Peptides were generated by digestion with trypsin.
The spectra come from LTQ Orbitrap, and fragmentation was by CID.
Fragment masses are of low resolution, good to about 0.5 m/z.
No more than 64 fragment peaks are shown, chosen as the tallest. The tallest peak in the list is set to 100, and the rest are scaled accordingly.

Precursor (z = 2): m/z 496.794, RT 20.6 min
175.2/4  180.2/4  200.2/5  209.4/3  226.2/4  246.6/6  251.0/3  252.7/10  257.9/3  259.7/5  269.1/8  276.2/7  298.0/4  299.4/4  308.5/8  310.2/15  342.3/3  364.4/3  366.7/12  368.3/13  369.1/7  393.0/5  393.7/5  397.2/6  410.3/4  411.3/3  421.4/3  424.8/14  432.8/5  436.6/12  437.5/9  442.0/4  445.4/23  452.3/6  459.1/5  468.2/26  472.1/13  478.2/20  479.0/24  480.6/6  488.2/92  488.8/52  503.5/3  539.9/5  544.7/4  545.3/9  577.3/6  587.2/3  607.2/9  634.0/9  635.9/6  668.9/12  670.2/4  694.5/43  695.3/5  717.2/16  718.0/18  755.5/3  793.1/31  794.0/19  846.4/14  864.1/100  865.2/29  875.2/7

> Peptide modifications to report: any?
No modifications to list.

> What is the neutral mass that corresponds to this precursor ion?
Applying (m/z − 1.00728) × 2 yields 991.573 Da.

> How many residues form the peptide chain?
It has 9 residues.

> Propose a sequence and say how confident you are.
1. KAVSAFLEK (confidence 0.99)

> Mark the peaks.
607.2 is y5, 694.5 is y6, 793.1 is y7, 864.1 is y8, 717.2 is b7, 846.4 is b8, 257.9 is y2-H2O, 587.2 is b6-NH3, 695.3 is y6 isotope, 794.0 is y7 isotope, 865.2 is y8 isotope

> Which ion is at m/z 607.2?
At m/z 607.2: y5, corresponding to the last 5 residues (AFLEK), charge 1+.